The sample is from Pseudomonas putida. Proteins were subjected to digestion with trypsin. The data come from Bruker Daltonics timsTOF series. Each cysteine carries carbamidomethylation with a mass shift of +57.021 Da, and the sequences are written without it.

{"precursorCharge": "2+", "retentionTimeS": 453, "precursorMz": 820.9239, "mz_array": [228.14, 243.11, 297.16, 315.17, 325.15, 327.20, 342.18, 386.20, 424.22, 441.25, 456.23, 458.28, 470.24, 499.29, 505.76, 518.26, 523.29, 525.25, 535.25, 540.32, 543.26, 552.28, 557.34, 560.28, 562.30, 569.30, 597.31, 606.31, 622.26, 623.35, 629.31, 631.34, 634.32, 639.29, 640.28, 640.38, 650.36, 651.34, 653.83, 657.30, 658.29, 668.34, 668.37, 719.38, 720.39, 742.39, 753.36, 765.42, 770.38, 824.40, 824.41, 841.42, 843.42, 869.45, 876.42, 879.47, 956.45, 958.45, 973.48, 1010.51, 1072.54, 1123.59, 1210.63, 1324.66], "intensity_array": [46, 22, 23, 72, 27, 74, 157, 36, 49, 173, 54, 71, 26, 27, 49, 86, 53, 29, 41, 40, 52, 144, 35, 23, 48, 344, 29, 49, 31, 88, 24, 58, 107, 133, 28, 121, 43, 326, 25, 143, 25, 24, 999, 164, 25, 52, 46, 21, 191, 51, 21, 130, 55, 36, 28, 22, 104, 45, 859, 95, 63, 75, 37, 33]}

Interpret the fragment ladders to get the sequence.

From precursor m/z 820.9239 and charge 2+, the neutral mass comes to 1639.833 Da.

y ladder, read from the C-terminal end, beginning with water plus a proton (19.018):
y 518.26: +499.24 = an unassigned stretch
y 631.34: +113.08 = L/I
y 876.42: +245.08 = tentatively M + N, order unknown
y 973.48: +97.06 = P
y 1072.54: +99.06 = V
MH+ minus the last y ion: 568.30 = an unassigned stretch

Here is the b series, read from the N-terminus and starting from a proton (1.007):
b2 228.14: +227.13 = tentatively A + R, or L/I + N, or Q + V, order unknown
b3 327.20: +99.06 = V
b4 441.25: +114.05 = N
b5 569.30: +128.05 = Q
b6 668.37: +99.07 = V
b7 765.42: +97.05 = P
b 879.47: +114.05 = tentatively N, or G + G
b 1010.51: +131.04 = M
b 1123.59: +113.08 = L/I
b 1210.63: +87.04 = S
b 1324.66: +114.03 = N
Taking water and the last b ion from MH+ leaves 298.17 = an unassigned stretch

Combined: (227.13 Da)VNQVP(114.05 Da)MLSN(298.17 Da). These steps give only the mass of each gap. Mass does not tell L from I, so L stands for either.

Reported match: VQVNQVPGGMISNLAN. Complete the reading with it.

VQ accounts for the 227.13 gap (calc. 227.127).
GG accounts for the 114.05 gap (calc. 114.043).
LAN accounts for the 298.17 gap (calc. 298.164).
The peptide's calculated mass is 1639.835 Da.

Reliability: 99%
Annotation:
* 228.14 = b2
* 243.11 = internal NQ
* 297.16 = internal ISN-H2O
* 315.17 = internal ISN
* 327.20 = b3
* 342.18 = internal QVN
* 386.20 = internal SNLA
* 424.22 = b4-NH3
* 441.25 = b4
* 456.23 = internal PGGMI
* 470.24 = internal QVNQ
* 518.26 = y5
* 543.26 = internal PGGMIS
* 552.28 = b5-NH3
* 569.30 = b5
* 631.34 = y6
* 640.38 = a6
* 650.36 = b6-H2O
* 651.34 = b6-NH3
* 668.37 = b6
* 765.42 = b7
* 876.42 = y9
* 879.47 = b9
* 956.45 = y10-NH3
* 973.48 = y10
* 1010.51 = b10
* 1072.54 = y11
* 1123.59 = b11
* 1210.63 = b12
* 1324.66 = b13